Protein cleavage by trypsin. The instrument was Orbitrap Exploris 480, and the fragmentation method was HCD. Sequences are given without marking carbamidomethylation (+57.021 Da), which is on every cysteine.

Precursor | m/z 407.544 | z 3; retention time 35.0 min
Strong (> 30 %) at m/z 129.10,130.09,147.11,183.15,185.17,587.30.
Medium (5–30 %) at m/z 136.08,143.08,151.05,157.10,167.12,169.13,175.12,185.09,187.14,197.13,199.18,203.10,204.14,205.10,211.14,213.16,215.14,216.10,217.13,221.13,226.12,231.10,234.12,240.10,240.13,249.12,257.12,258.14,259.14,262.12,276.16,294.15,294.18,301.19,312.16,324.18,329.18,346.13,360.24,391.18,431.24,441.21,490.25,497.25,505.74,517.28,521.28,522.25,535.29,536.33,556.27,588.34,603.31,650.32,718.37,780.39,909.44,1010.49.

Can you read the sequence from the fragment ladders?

Precursor record: m/z 407.544 | charge 3+ | neutral mass 1219.610 Da.

y ladder from the C-terminus, baseline water + proton = 19.018:
y1 147.11: +128.09 = K
y2 294.18: +147.07 = F
y4 536.33: +242.15 = maybe K + N; order not shown
y6 780.39: +244.06 = maybe D + E; order not shown
y7 909.44: +129.05 = E
y8 1010.49: +101.05 = T
From the final y ion to the full peptide (MH+): 210.13 = maybe L/I + P; order not shown

With a proton (1.007) as the starting point, the b ladder from the N-terminus reads:
b2 211.14: +210.13 = maybe L/I + P; order not shown
b ion 556.27: +345.13 = residues left unassigned

Across the two ladders, b 556.27 to the complement of y 780.39: 115.04 = D
Across the two ladders, b 556.27 to the complement of y 536.33: 129.02 = E

Together the steps give (210.13 Da)TEDE(242.15 Da)FK, with each open stretch written as its mass.

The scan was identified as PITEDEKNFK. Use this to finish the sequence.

- PI: calculated 210.137, observed 210.13
- KN: calculated 242.138, observed 242.15
Peptide mass: 1219.608 Da (calculated).

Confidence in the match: very high, 99%
Peak identities:
* 129.10 = y1-H2O
* 130.09 = y1-NH3
* 147.11 = y1
* 183.15 = a2
* 211.14 = b2
* 294.18 = y2
* 324.18 = y5-H2O++
* 346.13 = int(TED)
* 505.74 = y8++
* 536.33 = y4
* 556.27 = b5
* 780.39 = y6
* 909.44 = y7
* 1010.49 = y8